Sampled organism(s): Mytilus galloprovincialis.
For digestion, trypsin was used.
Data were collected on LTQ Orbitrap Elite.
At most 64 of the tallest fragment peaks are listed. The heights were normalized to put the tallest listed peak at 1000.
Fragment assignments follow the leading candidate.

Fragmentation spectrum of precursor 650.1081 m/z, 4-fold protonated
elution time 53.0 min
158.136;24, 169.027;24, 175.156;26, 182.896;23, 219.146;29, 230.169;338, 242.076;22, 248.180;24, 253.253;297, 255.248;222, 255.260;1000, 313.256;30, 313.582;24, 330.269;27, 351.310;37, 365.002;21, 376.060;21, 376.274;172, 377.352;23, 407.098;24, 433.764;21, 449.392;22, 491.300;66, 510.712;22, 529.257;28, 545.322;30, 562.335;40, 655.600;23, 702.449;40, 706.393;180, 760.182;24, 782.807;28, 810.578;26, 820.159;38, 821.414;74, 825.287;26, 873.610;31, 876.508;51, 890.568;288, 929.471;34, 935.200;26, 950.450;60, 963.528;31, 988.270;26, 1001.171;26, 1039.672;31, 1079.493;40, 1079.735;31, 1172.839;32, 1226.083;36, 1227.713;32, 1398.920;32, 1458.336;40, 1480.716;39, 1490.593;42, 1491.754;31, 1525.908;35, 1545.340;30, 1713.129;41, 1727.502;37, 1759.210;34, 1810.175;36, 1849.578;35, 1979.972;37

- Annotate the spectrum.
  376.274,y1
491.300,y2
562.335,y3
706.393,y5
821.414,y6
950.450,y7
1079.493,y8
702.449,b2
876.508,b4
963.528,b5
230.169,tag ion

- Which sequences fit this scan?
  [+229.1629]-K[+229.1629]DSSSPTK[+229.1629]EEDGSADK[+229.1629] (confident, 99%)

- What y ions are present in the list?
  y1, y2, y3, y5, y6, y7 and y8.